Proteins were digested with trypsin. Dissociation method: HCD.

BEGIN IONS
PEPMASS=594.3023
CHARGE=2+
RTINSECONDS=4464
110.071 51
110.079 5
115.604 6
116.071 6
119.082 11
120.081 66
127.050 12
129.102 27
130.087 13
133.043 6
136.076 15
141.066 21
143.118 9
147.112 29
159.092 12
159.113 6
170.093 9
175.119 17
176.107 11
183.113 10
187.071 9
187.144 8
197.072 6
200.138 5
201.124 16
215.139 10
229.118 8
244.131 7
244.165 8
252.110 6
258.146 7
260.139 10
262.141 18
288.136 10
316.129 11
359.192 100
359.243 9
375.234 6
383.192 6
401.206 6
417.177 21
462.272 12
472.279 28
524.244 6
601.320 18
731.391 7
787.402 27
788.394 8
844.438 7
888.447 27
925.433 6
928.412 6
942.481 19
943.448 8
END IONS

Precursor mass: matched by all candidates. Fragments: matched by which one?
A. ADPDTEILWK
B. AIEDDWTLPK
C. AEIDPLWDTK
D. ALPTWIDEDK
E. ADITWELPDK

It's E: ADITWELPDK. The b and y ions that match come to 2 for A, 2 for B, 1 for C, 2 for D and 9 for E.

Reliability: almost certain
Ion assignments: 359.192 (y3); 147.112 (y1); 472.279 (y4); 129.102 (y1-H2O); 787.402 (y6); 888.447 (y7); 417.177 (internal-TWE); 601.320 (y5); 262.141 (y2); 130.087 (y1-NH3); 159.092 (imm(W)); 187.071 (b2); 244.131 (y2-H2O); 401.206 (b4); 383.192 (b4-H2O)